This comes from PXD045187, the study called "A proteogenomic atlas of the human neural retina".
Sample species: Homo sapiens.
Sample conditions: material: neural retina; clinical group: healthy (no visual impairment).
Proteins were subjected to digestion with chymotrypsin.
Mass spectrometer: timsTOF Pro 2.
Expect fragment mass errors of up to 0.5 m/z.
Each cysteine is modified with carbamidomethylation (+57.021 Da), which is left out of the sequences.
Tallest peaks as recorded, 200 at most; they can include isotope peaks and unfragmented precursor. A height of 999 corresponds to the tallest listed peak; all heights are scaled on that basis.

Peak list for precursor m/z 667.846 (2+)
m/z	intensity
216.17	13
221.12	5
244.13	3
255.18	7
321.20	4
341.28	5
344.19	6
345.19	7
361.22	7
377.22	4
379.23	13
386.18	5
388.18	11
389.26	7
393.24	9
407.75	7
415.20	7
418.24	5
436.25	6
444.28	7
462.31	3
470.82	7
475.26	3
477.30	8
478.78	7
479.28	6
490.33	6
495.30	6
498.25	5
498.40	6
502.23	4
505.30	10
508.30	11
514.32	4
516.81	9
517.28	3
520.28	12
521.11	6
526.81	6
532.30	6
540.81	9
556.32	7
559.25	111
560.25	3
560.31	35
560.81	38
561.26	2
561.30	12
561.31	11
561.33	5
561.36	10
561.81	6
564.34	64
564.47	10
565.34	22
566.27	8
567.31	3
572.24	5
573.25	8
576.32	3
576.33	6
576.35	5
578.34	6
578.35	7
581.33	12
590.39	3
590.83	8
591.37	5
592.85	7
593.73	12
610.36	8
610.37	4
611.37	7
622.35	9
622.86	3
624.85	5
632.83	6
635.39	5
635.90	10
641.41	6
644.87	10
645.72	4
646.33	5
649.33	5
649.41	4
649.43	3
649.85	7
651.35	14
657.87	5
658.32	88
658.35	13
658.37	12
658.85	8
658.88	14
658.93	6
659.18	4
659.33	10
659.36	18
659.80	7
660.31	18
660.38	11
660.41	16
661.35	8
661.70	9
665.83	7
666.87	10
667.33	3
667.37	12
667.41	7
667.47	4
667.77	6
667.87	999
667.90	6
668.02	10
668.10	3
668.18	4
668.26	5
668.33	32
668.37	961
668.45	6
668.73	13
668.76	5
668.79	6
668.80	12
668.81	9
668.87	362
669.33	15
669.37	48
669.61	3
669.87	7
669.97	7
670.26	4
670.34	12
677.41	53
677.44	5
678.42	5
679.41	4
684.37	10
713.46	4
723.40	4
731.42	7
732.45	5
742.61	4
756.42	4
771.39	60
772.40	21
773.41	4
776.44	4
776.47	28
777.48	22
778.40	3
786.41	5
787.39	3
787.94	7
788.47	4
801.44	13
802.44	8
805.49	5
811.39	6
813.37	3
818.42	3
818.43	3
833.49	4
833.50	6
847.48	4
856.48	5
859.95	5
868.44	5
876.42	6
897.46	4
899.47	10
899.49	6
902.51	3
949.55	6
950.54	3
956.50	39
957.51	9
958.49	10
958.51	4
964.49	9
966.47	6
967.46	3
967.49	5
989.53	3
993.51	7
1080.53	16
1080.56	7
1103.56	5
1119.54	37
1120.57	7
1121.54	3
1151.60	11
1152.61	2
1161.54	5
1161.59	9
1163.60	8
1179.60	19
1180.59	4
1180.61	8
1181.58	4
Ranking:
  SKYGKIVGCSVH (prob. 99%)
Modified residues: only the fixed ones | Molecular formula: C58H95N17O17S | Calculated monoisotopic mass: 1333.6813 Da | Explained intensity: 16% | Peptide ends: one end was not made by the enzyme | Residues whose order the peaks leave open: S1-K2
What each peak is: 255.18: y2 +VH, 502.23: y4 +CS, 559.25: y5 +G, 658.32: y6 +V, 771.39: y7 +I, 899.47: y8 +K, 956.50: y9 +G, 1119.54: y10 +Y, 216.17: b2 +SK, 379.23: b3 +Y, 436.25: b4 +G, 564.34: b5 +K, 677.41: b6 +I, 776.47: b7 +V, 833.50: b8 +G, 993.51: b9 +C, 1080.53: b10 +S, 1179.60: b11 +V, 361.22: b3-18, 418.24: b4-18, 660.31: b6-17, 1161.59: b11-18, 1151.60: a11, 658.88: parent-18^2+, 560.25: y5 isotope, 772.40: y7 isotope, 957.51: y9 isotope, 1120.57: y10 isotope, 1180.59: b11 isotope